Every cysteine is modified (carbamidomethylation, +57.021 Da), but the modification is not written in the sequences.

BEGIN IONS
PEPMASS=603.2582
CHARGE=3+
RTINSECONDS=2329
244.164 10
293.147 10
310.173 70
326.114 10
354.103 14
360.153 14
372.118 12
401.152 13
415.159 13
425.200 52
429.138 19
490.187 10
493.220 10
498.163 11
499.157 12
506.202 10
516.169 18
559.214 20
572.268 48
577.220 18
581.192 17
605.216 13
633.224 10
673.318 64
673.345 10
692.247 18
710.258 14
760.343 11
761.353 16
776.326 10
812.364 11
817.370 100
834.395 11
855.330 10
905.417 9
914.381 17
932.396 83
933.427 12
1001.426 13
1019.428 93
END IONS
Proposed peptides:
* EGVWMWSDGSTFDYK (very strong, 99%)
Molecular formula: C83H110N18O26S | Intensity explained: 60% | Cleavages seen: 8 of 14 | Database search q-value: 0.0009
Fragment ions: 817.370 = y7, 1019.428 = y9, 932.396 = y8, 310.173 = y2, 673.318 = y5, 425.200 = y3, 572.268 = y4, 914.381 = y8-H2O, 1001.426 = y9-H2O, 760.343 = y6, 293.147 = y2-NH3

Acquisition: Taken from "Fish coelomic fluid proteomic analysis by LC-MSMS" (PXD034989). Digested with trypsin. For these measurements the instrument was timsTOF Pro.